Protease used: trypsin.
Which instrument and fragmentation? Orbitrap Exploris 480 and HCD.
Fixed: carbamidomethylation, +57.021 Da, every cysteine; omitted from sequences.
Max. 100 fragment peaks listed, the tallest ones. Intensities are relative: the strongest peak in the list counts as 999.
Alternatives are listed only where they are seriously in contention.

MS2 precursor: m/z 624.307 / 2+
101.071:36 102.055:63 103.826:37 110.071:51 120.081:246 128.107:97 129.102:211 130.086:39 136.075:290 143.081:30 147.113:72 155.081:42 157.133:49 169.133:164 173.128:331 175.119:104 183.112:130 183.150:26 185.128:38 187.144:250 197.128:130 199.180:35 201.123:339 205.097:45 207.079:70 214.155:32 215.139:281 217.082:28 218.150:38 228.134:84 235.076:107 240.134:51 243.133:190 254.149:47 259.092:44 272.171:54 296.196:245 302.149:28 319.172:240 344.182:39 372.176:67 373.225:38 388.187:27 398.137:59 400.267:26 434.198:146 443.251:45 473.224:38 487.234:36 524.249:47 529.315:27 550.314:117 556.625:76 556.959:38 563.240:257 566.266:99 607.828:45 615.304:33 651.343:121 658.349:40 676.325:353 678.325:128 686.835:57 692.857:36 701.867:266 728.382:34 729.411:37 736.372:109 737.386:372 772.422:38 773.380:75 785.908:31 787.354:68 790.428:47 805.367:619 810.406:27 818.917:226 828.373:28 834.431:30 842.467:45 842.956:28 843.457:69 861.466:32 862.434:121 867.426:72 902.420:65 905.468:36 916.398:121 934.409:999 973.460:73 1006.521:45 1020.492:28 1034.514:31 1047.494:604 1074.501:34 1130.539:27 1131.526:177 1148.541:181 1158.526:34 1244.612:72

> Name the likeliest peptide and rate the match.
1) VTIEELEDGSR - very high, 99%

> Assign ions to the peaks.
mz,ion
175.119,y1
319.172,y3
434.198,y4
563.240,y5
676.325,y6
805.367,y7
934.409,y8
1047.494,y9
524.249,y9^2
1148.541,y10
201.123,b2
443.251,b4
302.149,y3-NH3
787.354,y7-H2O
916.398,y8-H2O
1130.539,y10-H2O
566.266,y10-NH3^2
183.112,b2-H2O
296.196,b3-H2O
173.128,a2
615.304,precursor-H2O^2
187.144,int. TI-CO
197.128,int. TI-H2O
215.139,int. TI
243.133,int. IE
259.092,int. EE
344.182,int. TIE
372.176,int. IEE
473.224,int. TIEE
102.055,imm. E
Probably co-isolated: FGPVVQIGTAEDEEKPR [z=3] - b2 205.097, y2 272.171, y3 400.267, y5 658.349, y6 773.380, y7 902.420, y8 973.460, y9 1074.501, y10 1131.526, y11 1244.612